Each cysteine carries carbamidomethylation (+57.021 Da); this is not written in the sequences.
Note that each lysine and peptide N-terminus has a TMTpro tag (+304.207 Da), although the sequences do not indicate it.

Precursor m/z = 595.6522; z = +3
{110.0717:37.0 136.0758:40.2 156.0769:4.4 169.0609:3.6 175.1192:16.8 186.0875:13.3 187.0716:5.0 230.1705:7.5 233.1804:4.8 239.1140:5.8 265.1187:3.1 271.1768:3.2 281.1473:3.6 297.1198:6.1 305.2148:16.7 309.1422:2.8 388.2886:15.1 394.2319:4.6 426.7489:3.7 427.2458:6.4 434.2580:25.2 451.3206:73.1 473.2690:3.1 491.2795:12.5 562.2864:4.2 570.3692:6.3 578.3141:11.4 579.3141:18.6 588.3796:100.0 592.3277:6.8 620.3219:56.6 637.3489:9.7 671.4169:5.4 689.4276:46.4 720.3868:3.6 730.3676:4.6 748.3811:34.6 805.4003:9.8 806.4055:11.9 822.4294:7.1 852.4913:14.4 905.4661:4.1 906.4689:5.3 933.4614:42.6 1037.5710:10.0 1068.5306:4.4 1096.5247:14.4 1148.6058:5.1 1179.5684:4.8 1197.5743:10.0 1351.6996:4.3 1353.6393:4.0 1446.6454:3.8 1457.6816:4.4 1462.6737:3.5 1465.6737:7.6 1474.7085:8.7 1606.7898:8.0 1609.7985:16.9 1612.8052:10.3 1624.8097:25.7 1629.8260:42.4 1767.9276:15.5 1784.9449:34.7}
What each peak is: 451.32 = y1; 588.38 = y2; 689.43 = y3; 852.49 = y4; 426.75 = y4(2+); 1037.57 = y6; 1351.70 = y9; 434.26 = b1; 491.28 = b2; 620.32 = b3; 748.38 = b4; 805.40 = b5; 933.46 = b6; 1096.52 = b7; 1197.57 = b8; 570.37 = y2-18; 671.42 = y3-18; 1148.61 = y7-17; 473.27 = b2-18; 730.37 = b4-18; 1179.57 = b8-18; 592.33 = a3; 720.39 = a4; 905.47 = a6; 1068.53 = a7; 1784.94 = parent; 169.06 = int(GE-18); 186.09 = int(QG); 187.07 = int(GE); 239.11 = int(TH); 265.12 = int(YT); 110.07 = imm. H; 136.08 = imm. Y; 305.21 = tag ion
Best hit: EGEQGQYTHK - almost certain
Formula: C65[13C]14H123N17[15N]4O25 | Share of listed intensity explained: 69% | Organism: Python bivittatus | Observed mass: 1783.935 Da | Residues the ladder does not order: none

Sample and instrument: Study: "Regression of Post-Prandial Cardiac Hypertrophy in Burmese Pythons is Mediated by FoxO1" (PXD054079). Sampled organism(s): Python bivittatus. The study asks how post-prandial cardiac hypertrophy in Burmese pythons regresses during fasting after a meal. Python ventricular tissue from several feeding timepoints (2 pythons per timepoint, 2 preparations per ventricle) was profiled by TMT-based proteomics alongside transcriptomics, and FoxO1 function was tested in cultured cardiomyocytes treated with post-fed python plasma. Sample details: material: heart ventricle tissue; mixed: pooled feeding timepoints (TMT multiplex). Protease: trypsin. Source instrument: Q Exactive HF-X. Peaks come from MaxQuant's processed lists, in which most multiply charged fragments are given as 1+.